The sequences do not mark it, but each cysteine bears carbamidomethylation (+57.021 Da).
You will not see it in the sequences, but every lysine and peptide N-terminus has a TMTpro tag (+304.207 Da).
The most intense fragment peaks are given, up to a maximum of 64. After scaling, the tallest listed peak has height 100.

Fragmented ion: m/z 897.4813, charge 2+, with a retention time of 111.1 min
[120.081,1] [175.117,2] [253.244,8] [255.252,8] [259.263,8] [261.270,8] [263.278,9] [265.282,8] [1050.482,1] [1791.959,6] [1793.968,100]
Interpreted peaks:
- 175.117: y1 +R
- 1050.482: b7
- 1793.968: prec
- 120.081: F immonium
First choice: QSGSQEEFVLLPR (low, 60%)

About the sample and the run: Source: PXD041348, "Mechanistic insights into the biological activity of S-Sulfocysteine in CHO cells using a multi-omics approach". The sample derives from Cricetulus griseus. Experimental condition: run type: fraction series; strain: CHO-K1 GS; material: cells; extract: tryptic peptides, high pH reversed-phase fraction; fraction: fraction 2. Proteolytic enzyme: trypsin. The experiment used timsTOF Pro as its mass spectrometer.